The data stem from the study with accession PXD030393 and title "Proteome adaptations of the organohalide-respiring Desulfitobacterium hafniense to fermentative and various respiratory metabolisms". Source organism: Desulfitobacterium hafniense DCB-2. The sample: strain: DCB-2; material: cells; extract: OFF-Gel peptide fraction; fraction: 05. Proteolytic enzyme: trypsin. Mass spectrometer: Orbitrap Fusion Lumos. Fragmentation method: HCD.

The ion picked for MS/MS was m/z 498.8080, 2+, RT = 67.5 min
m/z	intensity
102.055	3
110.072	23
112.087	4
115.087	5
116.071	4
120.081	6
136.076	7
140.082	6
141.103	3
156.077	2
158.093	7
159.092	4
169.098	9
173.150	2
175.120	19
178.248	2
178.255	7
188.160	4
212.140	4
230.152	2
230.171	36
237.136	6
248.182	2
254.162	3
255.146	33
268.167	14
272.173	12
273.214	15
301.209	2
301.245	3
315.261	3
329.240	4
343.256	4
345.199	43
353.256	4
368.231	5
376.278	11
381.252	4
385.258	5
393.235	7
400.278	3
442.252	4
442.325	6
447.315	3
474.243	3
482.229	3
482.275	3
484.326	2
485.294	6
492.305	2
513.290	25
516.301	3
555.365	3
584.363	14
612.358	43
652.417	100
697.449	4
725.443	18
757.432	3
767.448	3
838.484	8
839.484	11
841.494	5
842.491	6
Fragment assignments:
175.120 → y1 +R
272.173 → y2 +P
385.258 → y3 +L
484.326 → y4 +V
555.365 → y5 +A
652.417 → y6 +P
345.199 → b1 +[+229.1629]-D
442.252 → b2 +P
513.290 → b3 +A
612.358 → b4 +V
725.443 → b5 +L
158.093 → y1-NH3
254.162 → y2-H2O
255.146 → y2-NH3
368.231 → y3-NH3
485.294 → a3
584.363 → a4
697.449 → a5
141.103 → int. PA-CO
169.098 → int. PA
268.167 → int. PAV
381.252 → int. PAVL
112.087 → imm(R-NH3)
230.171 → intact tag
Best hit: [+229.1629]-DPAVLPR (almost certain)
Share of listed intensity explained: 67%; Cleavages seen: 6 of 6; Protein's organism: Desulfitobacterium hafniense; Neutral mass: 995.601 Da; Order not shown by the fragments: none